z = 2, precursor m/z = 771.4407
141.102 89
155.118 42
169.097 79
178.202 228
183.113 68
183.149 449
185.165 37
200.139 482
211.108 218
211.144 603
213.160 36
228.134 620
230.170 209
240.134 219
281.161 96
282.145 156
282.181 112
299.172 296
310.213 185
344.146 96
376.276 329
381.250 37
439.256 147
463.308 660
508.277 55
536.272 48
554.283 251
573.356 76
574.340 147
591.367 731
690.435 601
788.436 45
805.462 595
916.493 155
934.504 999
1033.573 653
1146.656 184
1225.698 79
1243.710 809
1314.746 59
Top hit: NLAPLVEDVQSK[TMT6plex] - high, 99%
Elemental formula: C65[13C]4H117N16[15N]O22
Monoisotopic mass: 1540.8664 Da
Cleavages seen: 10 of 11
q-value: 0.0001
Fragment annotation:
- y1, 376.276
- y2, 463.308
- y3, 591.367
- y4, 690.435
- y5, 805.462
- y6, 934.504
- y7, 1033.573
- y8, 1146.656
- y9, 1243.710
- y10, 1314.746
- b2, 228.134
- b3, 299.172
- y3-18, 573.356
- y3-17, 574.340
- y5-17, 788.436
- y6-18, 916.493
- y9-18, 1225.698
- b2-17, 211.108
- b3-18, 281.161
- b3-17, 282.145
- a2, 200.139
- internal-AP-28, 141.102
- internal-AP, 169.097
- internal-PL-28, 183.149
- internal-LV-28, 185.165
- internal-PL, 211.144
- internal-LV, 213.160
- internal-LAP, 282.181
- internal-PLV, 310.213
- internal-VED, 344.146
- internal-APLV, 381.250
- internal-PLVE, 439.256
- internal-PLVED, 554.283
- whole tag, 230.170

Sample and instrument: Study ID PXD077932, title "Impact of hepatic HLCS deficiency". The sample is from Mus musculus. Recorded for this sample: run type: fraction series; material: liver; genotype: Hlcs floxed; time: 24 h fasted; tmt mix: eGFP-injected control and iCre-injected Hlcs liver knockout; fraction: 19. Protease for the digest: trypsin. Which instrument and fragmentation? Orbitrap Fusion Lumos and HCD.